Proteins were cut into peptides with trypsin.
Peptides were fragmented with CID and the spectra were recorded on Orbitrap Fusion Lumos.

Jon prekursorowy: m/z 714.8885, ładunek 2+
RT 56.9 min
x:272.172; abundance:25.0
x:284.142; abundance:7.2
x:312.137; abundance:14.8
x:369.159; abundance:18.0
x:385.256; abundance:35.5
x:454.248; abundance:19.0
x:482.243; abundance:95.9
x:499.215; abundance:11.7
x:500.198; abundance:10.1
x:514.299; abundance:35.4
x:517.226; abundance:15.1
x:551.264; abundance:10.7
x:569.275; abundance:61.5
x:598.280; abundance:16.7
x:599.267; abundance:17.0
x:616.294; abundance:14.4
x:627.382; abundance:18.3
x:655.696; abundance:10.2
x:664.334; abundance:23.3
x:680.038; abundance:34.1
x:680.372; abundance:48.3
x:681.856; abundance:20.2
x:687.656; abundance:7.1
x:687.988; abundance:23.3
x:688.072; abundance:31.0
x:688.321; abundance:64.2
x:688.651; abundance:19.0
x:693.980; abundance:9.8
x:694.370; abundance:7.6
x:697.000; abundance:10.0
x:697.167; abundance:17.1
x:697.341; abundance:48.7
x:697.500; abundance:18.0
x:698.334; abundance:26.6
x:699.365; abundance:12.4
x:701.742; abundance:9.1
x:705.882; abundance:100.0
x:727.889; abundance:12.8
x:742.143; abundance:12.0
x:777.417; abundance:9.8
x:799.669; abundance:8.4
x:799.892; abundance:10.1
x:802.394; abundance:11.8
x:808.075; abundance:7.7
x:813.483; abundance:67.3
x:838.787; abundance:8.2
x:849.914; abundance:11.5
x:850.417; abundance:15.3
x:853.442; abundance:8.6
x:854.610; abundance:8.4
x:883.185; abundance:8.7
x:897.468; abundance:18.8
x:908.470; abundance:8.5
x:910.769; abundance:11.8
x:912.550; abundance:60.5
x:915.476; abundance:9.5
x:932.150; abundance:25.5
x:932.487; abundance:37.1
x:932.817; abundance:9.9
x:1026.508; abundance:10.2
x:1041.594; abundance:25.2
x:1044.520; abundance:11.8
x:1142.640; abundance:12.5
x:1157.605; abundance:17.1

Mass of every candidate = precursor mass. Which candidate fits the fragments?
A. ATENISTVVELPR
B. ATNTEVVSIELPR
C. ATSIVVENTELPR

The answer is B.

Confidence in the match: secure
Assignments: 272.172 y2 | 385.256 y3 | 499.215 b5-18 | 500.198 b5-17 | 514.299 y4 | 517.226 b5 | 598.280 b6-18 | 599.267 b6-17 | 616.294 b6 | 627.382 y5 | 698.334 b7-17 | 705.882 precursor-18^2 | 802.394 b8 | 813.483 y7 | 897.468 b9-18 | 912.550 y8 | 915.476 b9 | 1026.508 b10-18 | 1041.594 y9 | 1044.520 b10 | 1142.640 y10 | 1157.605 b11